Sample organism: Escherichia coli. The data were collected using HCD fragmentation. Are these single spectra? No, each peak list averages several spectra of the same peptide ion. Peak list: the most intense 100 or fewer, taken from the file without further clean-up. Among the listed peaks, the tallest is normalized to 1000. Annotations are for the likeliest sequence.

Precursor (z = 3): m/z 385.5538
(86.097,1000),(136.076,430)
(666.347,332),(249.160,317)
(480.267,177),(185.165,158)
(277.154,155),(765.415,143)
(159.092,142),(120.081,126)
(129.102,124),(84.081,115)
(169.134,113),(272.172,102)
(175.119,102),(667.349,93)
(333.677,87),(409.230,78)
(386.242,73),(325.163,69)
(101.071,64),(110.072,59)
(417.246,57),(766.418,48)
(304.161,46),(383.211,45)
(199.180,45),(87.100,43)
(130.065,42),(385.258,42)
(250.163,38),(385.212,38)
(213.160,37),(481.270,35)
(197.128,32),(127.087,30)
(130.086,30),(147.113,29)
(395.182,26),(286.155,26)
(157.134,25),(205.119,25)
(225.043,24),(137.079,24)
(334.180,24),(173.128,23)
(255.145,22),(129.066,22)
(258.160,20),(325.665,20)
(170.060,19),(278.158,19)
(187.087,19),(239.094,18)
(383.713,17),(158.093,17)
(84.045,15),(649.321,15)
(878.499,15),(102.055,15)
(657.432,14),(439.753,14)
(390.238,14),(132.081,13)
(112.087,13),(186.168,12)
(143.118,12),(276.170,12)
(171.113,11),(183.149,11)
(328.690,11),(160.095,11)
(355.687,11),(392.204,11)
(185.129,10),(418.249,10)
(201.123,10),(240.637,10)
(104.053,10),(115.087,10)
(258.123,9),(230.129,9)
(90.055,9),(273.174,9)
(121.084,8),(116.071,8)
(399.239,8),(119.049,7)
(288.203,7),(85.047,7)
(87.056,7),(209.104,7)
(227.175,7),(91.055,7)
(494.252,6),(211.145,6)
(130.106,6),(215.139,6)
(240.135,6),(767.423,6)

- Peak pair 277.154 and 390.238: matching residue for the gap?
  They sit 113.084 apart, and that matches leucine or isoleucine (L/I) (residue mass 113.084).

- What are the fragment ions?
  Imm-L/I 86.10, Imm-L/I iso1 87.10, Imm-H 110.07, Imm-R-NH3 112.09, Imm-Y 136.08, Imm-Y iso1 137.08, y1-NH3 158.09, Imm-W 159.09, Imm-W iso1 160.10, y1 175.12, internal-LV-CO 185.17, internal-LV-CO iso1 186.17, y3++ 205.12, internal-AH 209.10, internal-LV 213.16, internal-WA-CO 230.13, y4++ 240.64, a2 249.16, a2 iso1 250.16, y2-NH3 255.15, internal-WA 258.12, internal-VW-CO 258.16, y2 272.17, y2 iso1 273.17, b2 277.15, b2 iso1 278.16, internal-VW 286.16, y5-NH3++ 325.16, y5-NH3++ iso1 325.67, y5++ 333.68, y5++ iso1 334.18, y6++ 383.21, y6++ iso1 383.71, b3 390.24, y3-NH3 392.20, internal-WAH 395.18, internal-LVW 399.24, y3 409.23, y7++ 439.75, y4 480.27, y4 iso1 481.27, internal-VWAH 494.25, y5-NH3 649.32, y5 666.35, y5 iso1 667.35, y6 765.42, y6 iso1 766.42, y6 iso2 767.42, y7 878.50

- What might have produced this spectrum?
  1. IYLVWAHPR, 99%

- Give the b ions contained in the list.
  b2 and b3.

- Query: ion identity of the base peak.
  m/z 86.097 is identified as Imm-L/I, representing the immonium ion of leucine or isoleucine.